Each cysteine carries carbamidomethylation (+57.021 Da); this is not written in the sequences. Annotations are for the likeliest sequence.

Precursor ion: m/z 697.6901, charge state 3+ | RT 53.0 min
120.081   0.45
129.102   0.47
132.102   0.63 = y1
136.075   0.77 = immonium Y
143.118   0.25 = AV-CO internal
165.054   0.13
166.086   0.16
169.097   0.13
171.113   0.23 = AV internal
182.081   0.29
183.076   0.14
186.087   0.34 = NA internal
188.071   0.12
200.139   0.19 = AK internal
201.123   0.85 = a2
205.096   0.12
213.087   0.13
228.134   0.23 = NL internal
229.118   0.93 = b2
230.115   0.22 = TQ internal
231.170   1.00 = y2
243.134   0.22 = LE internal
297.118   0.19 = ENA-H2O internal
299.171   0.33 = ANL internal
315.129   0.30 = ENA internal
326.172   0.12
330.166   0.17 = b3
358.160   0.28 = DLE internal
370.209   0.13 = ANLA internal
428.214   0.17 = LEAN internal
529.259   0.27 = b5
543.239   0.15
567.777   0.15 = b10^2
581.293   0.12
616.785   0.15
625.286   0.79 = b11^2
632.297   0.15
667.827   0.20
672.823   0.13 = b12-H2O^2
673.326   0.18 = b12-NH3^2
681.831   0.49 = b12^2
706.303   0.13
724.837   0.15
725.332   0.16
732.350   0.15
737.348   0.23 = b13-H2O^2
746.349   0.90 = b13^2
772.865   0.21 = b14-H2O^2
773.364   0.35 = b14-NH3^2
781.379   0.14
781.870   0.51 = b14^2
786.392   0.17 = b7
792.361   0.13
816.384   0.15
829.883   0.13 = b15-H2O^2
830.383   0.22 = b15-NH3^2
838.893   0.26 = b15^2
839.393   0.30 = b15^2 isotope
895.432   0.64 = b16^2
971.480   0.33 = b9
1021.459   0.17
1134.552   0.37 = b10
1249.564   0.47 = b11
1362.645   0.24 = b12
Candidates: {"VETQAKENAYDLEANLAVL": "firm"}
Modifications: none
Monoisotopic mass: 2090.0532 Da
Precursor error: -2.2 ppm
Matched intensity: 78%
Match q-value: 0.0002
Source protein: Eukaryotic translation initiation factor 3 subunit K (EIF3K, Q9UBQ5)
Residues: 33-51
Protein's organism: Homo sapiens
Residues the ladder does not order: V1-E2, Q4-A5, K6-E7, N8-A9

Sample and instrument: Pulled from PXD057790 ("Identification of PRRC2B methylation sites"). The sample is from Homo sapiens. Anti-HA immunoprecipitation from HEK 293T cells; S-trap digestion with chymotrypsin, reduction and alkylation, Oasis HLB cleanup; nanoAcquity nanoLC on Q Exactive Plus, DDA Top10; Proteome Discoverer search for arginine methylation. Proteolysis was carried out with chymotrypsin. Fragmentation technique: HCD.